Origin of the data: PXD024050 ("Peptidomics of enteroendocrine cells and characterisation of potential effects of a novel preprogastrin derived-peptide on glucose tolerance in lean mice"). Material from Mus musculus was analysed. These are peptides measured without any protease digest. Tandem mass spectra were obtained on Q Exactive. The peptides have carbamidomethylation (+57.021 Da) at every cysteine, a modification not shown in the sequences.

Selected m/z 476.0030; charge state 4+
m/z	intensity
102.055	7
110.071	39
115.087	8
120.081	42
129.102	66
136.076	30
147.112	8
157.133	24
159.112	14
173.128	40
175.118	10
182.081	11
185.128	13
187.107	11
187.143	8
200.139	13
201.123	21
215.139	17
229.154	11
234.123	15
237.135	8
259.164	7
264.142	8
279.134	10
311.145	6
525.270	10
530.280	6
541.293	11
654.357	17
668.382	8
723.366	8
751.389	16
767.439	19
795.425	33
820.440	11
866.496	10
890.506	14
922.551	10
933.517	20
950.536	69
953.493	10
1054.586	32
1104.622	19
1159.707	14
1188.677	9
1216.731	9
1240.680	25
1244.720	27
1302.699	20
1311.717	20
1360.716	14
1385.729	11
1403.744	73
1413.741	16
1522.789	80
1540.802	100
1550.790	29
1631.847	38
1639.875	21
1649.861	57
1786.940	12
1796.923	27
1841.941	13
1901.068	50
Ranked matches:
  NFVHTNLRKNNRQPY (confidence 99%)
Mods: none
Theoretical neutral mass: 1899.9816 Da
Error: +0.7 ppm
Matched intensity: 33%
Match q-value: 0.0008
Measured neutral mass: 1899.983 Da
Stretches of unproven order: N6-Q13
Assigned peaks: 182.08 -> y1, 279.13 -> y2, 1302.70 -> y10, 1403.74 -> y11, 1540.80 -> y12, 1639.88 -> y13, 820.44 -> y13++, 1786.94 -> y14, 1385.73 -> y11-H2O, 1522.79 -> y12-H2O, 234.12 -> a2, 110.07 -> immonium H, 120.08 -> immonium F, 136.08 -> immonium Y
Probably co-isolated: LASVSTVLTSKYR [z=3] - 175.12 -> y1, 185.13 -> b2, 654.36 -> y5, 767.44 -> y6, 1054.59 -> y9, 1240.68 -> y11, 1311.72 -> y12